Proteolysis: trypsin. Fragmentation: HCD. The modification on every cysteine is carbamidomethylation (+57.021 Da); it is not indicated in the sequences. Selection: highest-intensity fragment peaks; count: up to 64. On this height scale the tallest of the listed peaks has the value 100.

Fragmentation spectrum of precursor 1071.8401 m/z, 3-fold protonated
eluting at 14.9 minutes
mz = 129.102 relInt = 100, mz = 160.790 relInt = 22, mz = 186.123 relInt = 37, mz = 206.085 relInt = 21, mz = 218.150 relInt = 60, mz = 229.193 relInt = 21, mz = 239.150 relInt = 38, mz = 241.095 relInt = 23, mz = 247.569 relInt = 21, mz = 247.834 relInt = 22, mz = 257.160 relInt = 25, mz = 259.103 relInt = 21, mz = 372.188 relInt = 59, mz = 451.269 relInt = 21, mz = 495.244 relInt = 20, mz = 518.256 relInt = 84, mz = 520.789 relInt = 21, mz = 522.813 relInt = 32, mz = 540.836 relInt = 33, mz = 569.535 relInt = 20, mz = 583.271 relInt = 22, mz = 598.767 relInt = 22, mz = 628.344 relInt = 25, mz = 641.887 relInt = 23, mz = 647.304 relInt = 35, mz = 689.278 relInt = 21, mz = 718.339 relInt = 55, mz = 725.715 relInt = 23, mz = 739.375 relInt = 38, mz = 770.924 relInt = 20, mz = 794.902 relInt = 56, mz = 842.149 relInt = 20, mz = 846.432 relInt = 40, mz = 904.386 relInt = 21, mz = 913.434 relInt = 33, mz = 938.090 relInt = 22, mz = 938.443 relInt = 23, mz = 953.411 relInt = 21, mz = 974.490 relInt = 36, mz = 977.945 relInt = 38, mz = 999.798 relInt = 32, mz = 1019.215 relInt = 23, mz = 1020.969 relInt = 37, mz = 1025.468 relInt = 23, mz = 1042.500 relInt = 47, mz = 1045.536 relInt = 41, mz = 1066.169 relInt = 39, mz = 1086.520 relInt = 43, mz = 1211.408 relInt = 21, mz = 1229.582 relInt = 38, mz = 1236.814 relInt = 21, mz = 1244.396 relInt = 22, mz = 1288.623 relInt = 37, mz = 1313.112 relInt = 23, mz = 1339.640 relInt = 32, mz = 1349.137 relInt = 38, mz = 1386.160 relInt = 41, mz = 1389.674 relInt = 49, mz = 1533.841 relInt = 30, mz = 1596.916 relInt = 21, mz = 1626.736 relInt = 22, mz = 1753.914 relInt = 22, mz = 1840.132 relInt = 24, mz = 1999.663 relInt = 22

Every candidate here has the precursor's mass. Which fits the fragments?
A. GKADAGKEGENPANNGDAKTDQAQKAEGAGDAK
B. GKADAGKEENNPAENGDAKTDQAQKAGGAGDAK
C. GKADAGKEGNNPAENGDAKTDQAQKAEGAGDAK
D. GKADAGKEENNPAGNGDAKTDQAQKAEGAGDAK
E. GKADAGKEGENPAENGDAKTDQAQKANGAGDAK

Choose C, GKADAGKEGNNPAENGDAKTDQAQKAEGAGDAK. Totals of matched b and y ions: 17 for A, 7 for B, 19 for C, 17 for D and 7 for E.

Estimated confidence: 99%
Annotated peaks: 218.150 = y2 +AK | 518.256 = y6 | 647.304 = y7 +E | 718.339 = y8 +A | 846.432 = y9 +K | 974.490 = y10 +Q | 1045.536 = y11 +A | 1288.623 = y13 +DQ | 1389.674 = y14 +T | 794.902 = y16^2+ +AK | 1086.520 = y22^2+ | 1386.160 = y28^2+ | 186.123 = b2 +GK | 257.160 = b3 +A | 372.188 = b4 +D | 628.344 = b7 +AGK | 1042.500 = b11 | 1339.640 = b14 +PAE | 1020.969 = b21^2+ | 129.102 = y1-H2O | 1349.137 = y27-NH3^2+ | 239.150 = b3-H2O | 739.375 = b8-H2O | 1025.468 = b11-NH3 | 1066.169 = parent-NH3^3+